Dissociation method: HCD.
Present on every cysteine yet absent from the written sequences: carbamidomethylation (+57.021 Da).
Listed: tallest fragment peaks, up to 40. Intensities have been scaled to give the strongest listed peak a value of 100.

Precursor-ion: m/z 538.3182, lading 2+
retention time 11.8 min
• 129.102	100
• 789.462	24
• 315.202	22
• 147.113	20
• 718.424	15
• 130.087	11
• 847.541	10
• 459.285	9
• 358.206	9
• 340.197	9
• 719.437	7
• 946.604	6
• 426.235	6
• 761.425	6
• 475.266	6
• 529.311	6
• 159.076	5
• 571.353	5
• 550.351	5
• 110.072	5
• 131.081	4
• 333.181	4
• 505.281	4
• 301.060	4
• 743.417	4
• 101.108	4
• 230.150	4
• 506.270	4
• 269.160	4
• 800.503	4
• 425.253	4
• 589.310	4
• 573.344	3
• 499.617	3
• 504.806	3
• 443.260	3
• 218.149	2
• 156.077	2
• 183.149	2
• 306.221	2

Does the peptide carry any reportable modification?
No, none.

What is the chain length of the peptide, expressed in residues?
Residues: 10.

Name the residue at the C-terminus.
K (lysine).

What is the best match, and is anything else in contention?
{"GTKAFKQPAK": 0.99}

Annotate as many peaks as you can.
y1 (147.11) | y2 (218.15) | y3 (315.20) | y4 (443.26) | y5 (571.35) | y6 (718.42) | y7 (789.46) | y8^2 (459.29) | b2 (159.08) | b4 (358.21) | b5 (505.28) | b7 (761.43) | y1-H2O (129.10) | y1-NH3 (130.09) | y4-H2O (425.25) | y4-NH3 (426.24) | b3-H2O (269.16) | b4-H2O (340.20) | b7-H2O (743.42) | a2 (131.08) | precursor-H2O^2 (529.31) | internal TK (230.15) | internal AFKQ (475.27) | imm. K (101.11)

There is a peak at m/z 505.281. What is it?
That's b5 at m/z 505.281, in other words the first 5 residues (GTKAF), charge 1+.

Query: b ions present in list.
b2, b4, b5 and b7.